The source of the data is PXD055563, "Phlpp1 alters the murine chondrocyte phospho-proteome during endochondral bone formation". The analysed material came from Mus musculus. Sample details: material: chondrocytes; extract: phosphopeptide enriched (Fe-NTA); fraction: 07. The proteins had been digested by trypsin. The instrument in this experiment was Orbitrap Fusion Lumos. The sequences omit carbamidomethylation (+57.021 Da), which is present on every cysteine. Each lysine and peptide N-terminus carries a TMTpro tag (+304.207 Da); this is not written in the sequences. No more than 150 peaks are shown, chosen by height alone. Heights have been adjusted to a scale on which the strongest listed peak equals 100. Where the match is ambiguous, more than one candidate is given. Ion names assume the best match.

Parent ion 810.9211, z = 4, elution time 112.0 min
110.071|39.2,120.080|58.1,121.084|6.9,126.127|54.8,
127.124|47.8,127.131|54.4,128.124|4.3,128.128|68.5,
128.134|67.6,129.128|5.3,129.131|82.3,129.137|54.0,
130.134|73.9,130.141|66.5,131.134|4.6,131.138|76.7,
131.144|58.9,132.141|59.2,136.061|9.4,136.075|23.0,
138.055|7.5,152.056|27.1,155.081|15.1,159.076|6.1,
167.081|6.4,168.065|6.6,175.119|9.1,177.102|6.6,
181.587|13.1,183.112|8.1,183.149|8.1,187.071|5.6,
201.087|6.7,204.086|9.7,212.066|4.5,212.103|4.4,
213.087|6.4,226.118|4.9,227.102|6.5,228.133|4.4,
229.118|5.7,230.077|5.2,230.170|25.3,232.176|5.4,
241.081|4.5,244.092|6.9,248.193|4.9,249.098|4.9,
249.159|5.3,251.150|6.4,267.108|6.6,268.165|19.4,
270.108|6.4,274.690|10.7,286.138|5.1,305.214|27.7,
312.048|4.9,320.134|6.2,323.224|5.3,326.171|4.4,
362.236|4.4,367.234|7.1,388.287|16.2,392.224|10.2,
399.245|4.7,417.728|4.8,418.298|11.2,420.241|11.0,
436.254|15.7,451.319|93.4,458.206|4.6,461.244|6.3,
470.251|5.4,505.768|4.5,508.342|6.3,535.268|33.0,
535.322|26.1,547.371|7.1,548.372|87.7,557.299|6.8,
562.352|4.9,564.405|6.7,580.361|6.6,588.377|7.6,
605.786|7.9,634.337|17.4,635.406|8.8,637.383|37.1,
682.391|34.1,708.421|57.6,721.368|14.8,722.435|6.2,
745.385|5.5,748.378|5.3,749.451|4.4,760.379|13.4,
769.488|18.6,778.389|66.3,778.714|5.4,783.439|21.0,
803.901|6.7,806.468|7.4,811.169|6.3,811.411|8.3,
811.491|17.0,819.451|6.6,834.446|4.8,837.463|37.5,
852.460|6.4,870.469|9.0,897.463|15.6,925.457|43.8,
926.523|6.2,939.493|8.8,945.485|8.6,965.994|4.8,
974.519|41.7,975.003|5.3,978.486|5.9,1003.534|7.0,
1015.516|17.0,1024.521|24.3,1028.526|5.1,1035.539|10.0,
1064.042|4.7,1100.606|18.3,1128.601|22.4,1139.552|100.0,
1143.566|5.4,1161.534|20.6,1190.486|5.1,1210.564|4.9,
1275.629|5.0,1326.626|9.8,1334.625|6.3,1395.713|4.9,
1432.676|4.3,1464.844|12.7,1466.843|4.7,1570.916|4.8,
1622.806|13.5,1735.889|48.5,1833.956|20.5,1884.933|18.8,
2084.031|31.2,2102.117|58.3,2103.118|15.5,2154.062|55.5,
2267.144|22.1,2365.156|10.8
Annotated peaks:
mz,ion
451.319,y1 +K
580.361,y2 +E
637.383,y3 +G
708.421,y4 +A
837.463,y5 +E
974.519,y6 +H
1622.806,y12
1735.889,y13 +L
2102.117,y17
420.241,b1 +D
535.268,b2 +D
634.337,b3 +V
721.368,b4 +S
778.389,b5 +G
925.457,b6 +F
1024.521,b7 +V
1139.552,b8 +D
2154.062,b18
2267.144,b19 +L
562.352,y2-H2O
819.451,y5-H2O
760.379,b5-H2O
897.463,a6
155.081,internal PG
159.076,internal GE-CO
187.071,internal GE
201.087,internal EA
213.087,internal DP
249.098,internal HE-H2O
251.150,internal LH
267.108,internal HE
268.165,internal PGL
270.108,internal DPG
367.234,internal PGLV
110.071,imm H
120.080,imm F
305.214,whole tag
126.127,tag reporter
127.124,tag reporter
127.131,tag reporter
128.124,tag reporter
128.128,tag reporter
128.134,tag reporter
129.128,tag reporter
129.131,tag reporter
129.137,tag reporter
130.134,tag reporter
130.141,tag reporter
131.134,tag reporter
131.138,tag reporter
131.144,tag reporter
132.141,tag reporter
121.084,imm F iso1
2103.118,y17 iso1
Peptide call: DDVSGFVDPGLVLQDAQALHEAGEK with a sodium ion in place of a proton (+21.982 Da) (unlocalised) [strong]
From protein: Annexin A8 (Anxa8, O35640)